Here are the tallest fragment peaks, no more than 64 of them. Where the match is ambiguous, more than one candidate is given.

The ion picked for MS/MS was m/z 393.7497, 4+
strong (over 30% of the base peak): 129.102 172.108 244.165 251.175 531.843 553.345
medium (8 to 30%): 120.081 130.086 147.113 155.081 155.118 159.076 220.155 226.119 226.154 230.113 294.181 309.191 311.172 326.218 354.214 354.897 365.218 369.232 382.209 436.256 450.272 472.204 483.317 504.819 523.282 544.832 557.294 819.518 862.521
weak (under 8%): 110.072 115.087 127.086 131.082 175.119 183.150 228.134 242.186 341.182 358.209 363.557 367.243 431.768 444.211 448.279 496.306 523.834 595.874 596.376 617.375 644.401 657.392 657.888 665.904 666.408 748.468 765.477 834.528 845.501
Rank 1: [+43.0058]-LKPGAPLRPKLNPK
Assignment confidence: 0.98
Mods: carbamylation on the N-terminus; Formula: C72H126N22O17; Backbone bonds with an ion: 7 of 13; Precursor neutral mass: 1570.970 Da; Stretches of unproven order: L1-K2, G4-A5, L7-L11
Identified fragments:
a_1	129.102
y_2	244.165
y_9++	531.843
y_1	147.113
int. PGA	226.119
y_8++	483.317
y_2-H2O	226.154
int. KPGA	354.214
b_3-NH3	365.218
y_1-NH3	130.086
y_9+++	354.897
int. PGAPL	436.256
int. PLR	367.243
y_11++ isotope	596.376
y_11++	595.874
y_12++	644.401
y_3-NH3	341.182
y_3	358.209

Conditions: organism=Homo sapiens. The sample: material: saphenous vein tissue; clinical group: normal saphenous vein; extract: 4 M guanidine hydrochloride extract. Proteins were proteolysed with trypsin. Fragmentation technique: HCD.